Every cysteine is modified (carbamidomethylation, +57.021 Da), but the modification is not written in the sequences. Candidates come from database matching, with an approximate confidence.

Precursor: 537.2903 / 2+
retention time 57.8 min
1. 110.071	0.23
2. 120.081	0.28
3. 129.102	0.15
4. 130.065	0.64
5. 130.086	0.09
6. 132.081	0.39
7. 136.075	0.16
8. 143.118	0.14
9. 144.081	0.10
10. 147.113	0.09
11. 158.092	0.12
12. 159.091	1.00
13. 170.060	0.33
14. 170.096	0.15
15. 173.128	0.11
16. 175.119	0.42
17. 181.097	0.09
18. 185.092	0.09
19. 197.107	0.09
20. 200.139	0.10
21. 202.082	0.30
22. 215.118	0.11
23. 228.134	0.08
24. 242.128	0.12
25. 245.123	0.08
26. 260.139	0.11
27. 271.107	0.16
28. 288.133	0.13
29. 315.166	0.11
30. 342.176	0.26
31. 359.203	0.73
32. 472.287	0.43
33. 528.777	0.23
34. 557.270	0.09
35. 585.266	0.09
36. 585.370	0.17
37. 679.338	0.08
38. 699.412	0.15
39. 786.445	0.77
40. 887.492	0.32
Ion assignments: [(175.119, "y1"), (359.203, "y3"), (472.287, "y4"), (585.370, "y5"), (699.412, "y6"), (786.445, "y7"), (887.492, "y8"), (288.133, "b2"), (158.092, "y1-17"), (245.123, "y2-17"), (342.176, "y3-17"), (228.134, "y4-17^2"), (585.266, "b5-17"), (260.139, "a2"), (528.777, "prec-17^2"), (185.092, "int PS"), (202.082, "int SN"), (315.166, "int SNL"), (159.091, "W immonium")]
Shortlist:
1. WTSNLLPSR	0.99
Modifications: none
Calculated monoisotopic mass: 1072.5665 Da
Precursor error: -0.5 ppm
Backbone bonds with an ion: 7 of 8
Protein match: BMA-RPS-22 (bma-rps-22, A0A0K0IZF9)
Residues: 89-97
Protein's organism: Brugia malayi
Measured neutral mass: 1072.566 Da

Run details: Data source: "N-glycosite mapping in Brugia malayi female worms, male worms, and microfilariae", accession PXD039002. The biological source of the sample is Brugia malayi. Sample details: material: microfilariae; time: microfilariae; treatment: PNGase F deglycosylation in 18O water; extract: total tryptic peptides (no enrichment). The protease here was trypsin. The instrument in this experiment was Q Exactive; ions were fragmented by HCD.